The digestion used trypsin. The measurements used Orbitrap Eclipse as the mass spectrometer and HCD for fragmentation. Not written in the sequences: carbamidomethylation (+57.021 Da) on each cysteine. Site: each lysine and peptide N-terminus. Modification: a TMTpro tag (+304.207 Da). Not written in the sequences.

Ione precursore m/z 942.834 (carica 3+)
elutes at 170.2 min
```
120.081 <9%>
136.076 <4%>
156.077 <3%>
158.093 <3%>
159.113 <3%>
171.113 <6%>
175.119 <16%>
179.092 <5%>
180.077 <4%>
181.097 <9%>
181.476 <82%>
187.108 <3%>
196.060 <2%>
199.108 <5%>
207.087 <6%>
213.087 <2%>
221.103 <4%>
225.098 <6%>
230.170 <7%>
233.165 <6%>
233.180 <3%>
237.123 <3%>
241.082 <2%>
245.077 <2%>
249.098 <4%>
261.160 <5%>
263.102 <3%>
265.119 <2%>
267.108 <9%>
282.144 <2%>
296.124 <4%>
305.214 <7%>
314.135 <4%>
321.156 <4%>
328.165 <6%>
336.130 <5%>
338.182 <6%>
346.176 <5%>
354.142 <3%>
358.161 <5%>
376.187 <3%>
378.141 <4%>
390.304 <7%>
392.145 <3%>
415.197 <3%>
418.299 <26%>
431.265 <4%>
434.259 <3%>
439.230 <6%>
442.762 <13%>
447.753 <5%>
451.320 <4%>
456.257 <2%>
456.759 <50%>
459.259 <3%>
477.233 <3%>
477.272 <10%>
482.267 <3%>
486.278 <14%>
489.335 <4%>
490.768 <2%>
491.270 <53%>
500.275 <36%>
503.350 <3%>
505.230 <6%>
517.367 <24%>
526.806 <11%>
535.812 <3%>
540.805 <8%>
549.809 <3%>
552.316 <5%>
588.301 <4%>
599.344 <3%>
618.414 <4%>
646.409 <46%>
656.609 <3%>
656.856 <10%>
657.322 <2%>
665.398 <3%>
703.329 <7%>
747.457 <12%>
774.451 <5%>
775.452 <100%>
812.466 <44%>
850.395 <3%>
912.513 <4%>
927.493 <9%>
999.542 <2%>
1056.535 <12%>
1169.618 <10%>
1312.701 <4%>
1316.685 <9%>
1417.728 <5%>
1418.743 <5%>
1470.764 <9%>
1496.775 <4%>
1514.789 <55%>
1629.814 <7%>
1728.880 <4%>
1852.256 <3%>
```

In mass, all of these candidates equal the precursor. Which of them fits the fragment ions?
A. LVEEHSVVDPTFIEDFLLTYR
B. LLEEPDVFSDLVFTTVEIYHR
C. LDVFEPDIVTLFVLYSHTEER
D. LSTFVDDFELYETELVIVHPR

A, i.e. LVEEHSVVDPTFIEDFLLTYR. b and y ions that find a matching peak: 26 for A, 2 for B, 2 for C and 2 for D.

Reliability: confident
Peak assignments: 175.12 is y1; 338.18 is y2; 439.23 is y3; 552.32 is y4; 665.40 is y5; 812.47 is y6; 927.49 is y7; 1056.54 is y8; 1169.62 is y9; 1316.69 is y10; 1417.73 is y11; 1514.79 is y12; 1629.81 is y13; 1728.88 is y14; 418.30 is b1; 517.37 is b2; 646.41 is b3; 775.45 is b4; 912.51 is b5; 456.76 is b5²⁺; 999.54 is b6; 500.28 is b6²⁺; 549.81 is b7²⁺; 599.34 is b8²⁺; 1312.70 is b9; 656.86 is b9²⁺; 158.09 is y1-NH3; 321.16 is y2-NH3; 1496.78 is y12-H2O; 447.75 is b5-H2O²⁺; 491.27 is b6-H2O²⁺; 540.81 is b7-H2O²⁺; 390.30 is a1; 618.41 is a3; 747.46 is a4; 159.11 is internal SV-CO; 171.11 is internal PT-CO; 181.10 is internal PT-H2O; 187.11 is internal SV; 199.11 is internal PT; 207.09 is internal HS-H2O; 213.09 is internal DP; 225.10 is internal HS; 233.17 is internal FI-CO; 237.12 is internal TY-CO; 245.08 is internal ED; 249.10 is internal EH-H2O; 261.16 is internal FI; 263.10 is internal DF; 265.12 is internal TY; 267.11 is internal EH; 296.12 is internal DPT-H2O; 314.14 is internal DPT; 328.17 is internal PTF-H2O; 336.13 is internal EHS-H2O; 346.18 is internal PTF; 354.14 is internal EHS; 358.16 is internal VEE; 376.19 is internal DFL; 392.15 is internal EDF; 459.26 is internal PTFI; 505.23 is internal FIED; 588.30 is internal PTFIE; 703.33 is internal PTFIED; 120.08 is Imm-F; 136.08 is Imm-Y; 305.21 is intact tag; 1418.74 is y11 M+1